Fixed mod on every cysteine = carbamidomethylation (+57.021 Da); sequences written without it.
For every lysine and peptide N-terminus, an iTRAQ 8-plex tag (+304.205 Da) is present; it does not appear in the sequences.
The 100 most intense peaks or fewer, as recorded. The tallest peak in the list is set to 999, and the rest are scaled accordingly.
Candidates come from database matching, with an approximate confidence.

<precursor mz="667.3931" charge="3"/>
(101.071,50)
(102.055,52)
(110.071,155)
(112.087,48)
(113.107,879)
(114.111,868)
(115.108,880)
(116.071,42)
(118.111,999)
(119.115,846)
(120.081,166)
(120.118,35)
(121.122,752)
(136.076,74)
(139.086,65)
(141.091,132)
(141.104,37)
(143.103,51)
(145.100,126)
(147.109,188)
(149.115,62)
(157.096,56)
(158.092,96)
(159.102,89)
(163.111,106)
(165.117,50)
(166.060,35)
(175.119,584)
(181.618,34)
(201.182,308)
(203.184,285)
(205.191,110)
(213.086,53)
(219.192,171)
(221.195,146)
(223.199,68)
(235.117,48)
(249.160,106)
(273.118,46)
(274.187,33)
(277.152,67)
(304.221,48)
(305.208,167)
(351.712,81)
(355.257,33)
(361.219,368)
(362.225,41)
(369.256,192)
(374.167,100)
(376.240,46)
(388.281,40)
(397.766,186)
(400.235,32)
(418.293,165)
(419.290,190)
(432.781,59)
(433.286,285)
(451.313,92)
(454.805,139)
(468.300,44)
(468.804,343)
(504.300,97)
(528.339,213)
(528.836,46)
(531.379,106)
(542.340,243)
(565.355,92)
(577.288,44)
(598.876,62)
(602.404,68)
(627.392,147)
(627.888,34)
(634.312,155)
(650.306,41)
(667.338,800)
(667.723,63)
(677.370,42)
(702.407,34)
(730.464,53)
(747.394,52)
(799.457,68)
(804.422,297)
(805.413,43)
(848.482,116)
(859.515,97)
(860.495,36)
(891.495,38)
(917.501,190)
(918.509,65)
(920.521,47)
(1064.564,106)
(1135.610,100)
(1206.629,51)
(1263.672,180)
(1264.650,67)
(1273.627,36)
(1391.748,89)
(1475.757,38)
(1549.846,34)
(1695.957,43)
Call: KGAAFLGLGTDSVR (99%)
Elemental formula: C75[13C]14H150N24[15N]2O25; Share of listed intensity explained: 58%; Cleavages seen: 12 of 13; Residues whose order the peaks leave open: T10-D11
Peak labels:
| m/z | ion |
|---|---|
| 118.111 | reporter ion |
| 115.108 | reporter ion |
| 113.107 | reporter ion |
| 114.111 | reporter ion |
| 119.115 | reporter ion |
| 121.122 | reporter ion |
| 175.119 | y1 |
| 361.219 | y3 |
| 468.804 | b4(2+) |
| 804.422 | y8 |
| 433.286 | b3(2+) |
| 542.340 | b5(2+) |
| 369.256 | b1(2+) |
| 917.501 | y9 |
| 397.766 | b2(2+) |
| 1263.672 | y13 |
| 634.312 | y6 |
| 627.392 | b7(2+) |
| 1064.564 | y10 |
| 1135.610 | y11 |
| 158.092 | y1-NH3 |
| 918.509 | y9 iso1 |
| 598.876 | b6(2+) |
| 747.394 | y7 |
| 1206.629 | y12 |
| 112.087 | imm(R-NH3) |
| 577.288 | y5 |
| 362.225 | y3 iso1 |
| 120.118 | reporter ion |
| 627.888 | b7(2+) iso1 |
| 274.187 | y2 |

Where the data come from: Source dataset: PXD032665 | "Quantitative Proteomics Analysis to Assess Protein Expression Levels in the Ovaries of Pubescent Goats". Sample origin: Capra hircus. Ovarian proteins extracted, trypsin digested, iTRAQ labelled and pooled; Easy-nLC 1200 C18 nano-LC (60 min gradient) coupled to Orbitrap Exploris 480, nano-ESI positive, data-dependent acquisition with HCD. Recorded for this sample: strain: Anhui white goat; material: ovary; itraq mix: prepubertal and pubertal ovaries. Enzymatic digestion was performed using trypsin.